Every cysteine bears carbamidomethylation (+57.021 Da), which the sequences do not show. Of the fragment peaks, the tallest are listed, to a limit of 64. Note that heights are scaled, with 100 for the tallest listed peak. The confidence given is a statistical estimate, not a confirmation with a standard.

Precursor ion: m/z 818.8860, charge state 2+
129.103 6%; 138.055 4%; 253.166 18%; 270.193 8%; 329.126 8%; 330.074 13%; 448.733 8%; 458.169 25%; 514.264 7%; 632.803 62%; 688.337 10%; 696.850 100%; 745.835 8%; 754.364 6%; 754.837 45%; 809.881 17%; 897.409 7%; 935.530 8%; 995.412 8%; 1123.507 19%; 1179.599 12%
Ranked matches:
- EDIRPEVPKDECK with a sodium ion in place of a proton (+21.982 Da) (unlocalised), probability 90%
Annotated peaks:
- 458.169: y3
- 897.409: y7
- 1123.507: y9
- 696.850: y11++
- 754.364: y12++
- 514.264: b4
- 1179.599: b10
- 745.835: b12++
- 129.103: y1-H2O
- 688.337: y11-NH3++
- 809.881: prec-H2O++
- 270.193: internal IR

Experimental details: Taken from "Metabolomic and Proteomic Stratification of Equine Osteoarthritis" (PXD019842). The sample originates from Equus caballus. Recorded for this sample: material: synovial fluid; extract: native (no depletion). Protease used: trypsin. Tandem mass spectra were obtained on Q Exactive.